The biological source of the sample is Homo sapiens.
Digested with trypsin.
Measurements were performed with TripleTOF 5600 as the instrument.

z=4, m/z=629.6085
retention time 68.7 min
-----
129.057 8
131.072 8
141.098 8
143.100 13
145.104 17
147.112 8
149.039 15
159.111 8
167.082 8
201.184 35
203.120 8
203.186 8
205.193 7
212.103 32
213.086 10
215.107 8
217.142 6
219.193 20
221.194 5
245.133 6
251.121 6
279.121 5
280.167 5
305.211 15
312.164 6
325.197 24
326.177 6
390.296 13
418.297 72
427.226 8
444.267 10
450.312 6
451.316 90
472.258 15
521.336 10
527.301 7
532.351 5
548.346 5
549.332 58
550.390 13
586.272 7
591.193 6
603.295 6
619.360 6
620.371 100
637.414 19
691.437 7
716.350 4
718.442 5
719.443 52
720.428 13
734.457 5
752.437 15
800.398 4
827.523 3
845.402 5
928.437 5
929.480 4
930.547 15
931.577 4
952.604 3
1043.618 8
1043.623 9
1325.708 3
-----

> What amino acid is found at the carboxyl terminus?
Lysine (K).

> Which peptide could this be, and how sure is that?
#1 (itraq8)-LMAVPNLFMLETVDSVK(itraq8) | 0.99

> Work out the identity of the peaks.
212.103 (int PN), 245.133 (int ML), 305.211 (cleaved tag), 390.296 (a1), 418.297 (b1), 451.316 (y1), 521.336 (a2), 549.332 (b2), 550.390 (y2), 603.295 (int PNLFM), 620.371 (b3), 637.414 (y3), 719.443 (b4), 752.437 (y4), 930.547 (b6), 1043.623 (b7), 1325.708 (y9)

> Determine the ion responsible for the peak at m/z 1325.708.
For m/z 1325.708, the assignment is y9: the last 9 residues (MLETVDSVK), charge 1+.

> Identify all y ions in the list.
y1, y2, y3, y4 and y9.

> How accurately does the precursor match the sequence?
Using the theoretical m/z of 629.6086, one obtains an error of -0.1 ppm.